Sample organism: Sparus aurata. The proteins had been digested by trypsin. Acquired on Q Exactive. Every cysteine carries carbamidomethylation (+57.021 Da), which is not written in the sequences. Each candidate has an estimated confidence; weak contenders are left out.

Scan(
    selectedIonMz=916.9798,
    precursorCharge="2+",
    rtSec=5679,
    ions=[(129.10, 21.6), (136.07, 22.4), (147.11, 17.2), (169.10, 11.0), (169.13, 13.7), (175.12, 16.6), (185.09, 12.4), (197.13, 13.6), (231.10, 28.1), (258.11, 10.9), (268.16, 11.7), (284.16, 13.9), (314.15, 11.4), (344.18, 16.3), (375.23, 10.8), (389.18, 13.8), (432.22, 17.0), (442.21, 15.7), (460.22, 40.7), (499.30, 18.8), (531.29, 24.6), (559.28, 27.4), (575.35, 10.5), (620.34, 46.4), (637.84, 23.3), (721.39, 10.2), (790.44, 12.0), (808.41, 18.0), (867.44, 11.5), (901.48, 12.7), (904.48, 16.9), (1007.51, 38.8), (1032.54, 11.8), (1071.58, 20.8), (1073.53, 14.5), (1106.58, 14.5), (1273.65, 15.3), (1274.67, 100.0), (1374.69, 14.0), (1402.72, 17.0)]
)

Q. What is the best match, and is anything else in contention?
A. VPSFGAPAVAQSTPSAAFK [almost certain]

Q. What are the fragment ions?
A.
129.10 → y1-H2O+
147.11 → y1+
169.10 → internal-AP
169.13 → a2+
185.09 → internal-PS
197.13 → b2+
268.16 → internal-PAV
284.16 → b3+
389.18 → internal-PSFG
460.22 → internal-PSFGA
531.29 → a6+
559.28 → b6+
620.34 → y6+
637.84 → y13++
721.39 → y7+
808.41 → y8+
867.44 → y18++
1007.51 → y10+
1106.58 → y11+
1274.67 → y13+
1402.72 → y15+

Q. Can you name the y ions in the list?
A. y1, y6, y7, y8, y10, y11, y13, y15 and y18.

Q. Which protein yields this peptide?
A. E3 SUMO-protein ligase RanBP2 (RANBP2, A0A671X3V7), residues 1071 to 1089.

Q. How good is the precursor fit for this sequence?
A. That is an error of -1.0 ppm, since the calculated m/z is 916.9807.

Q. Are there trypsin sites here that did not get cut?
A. It has none.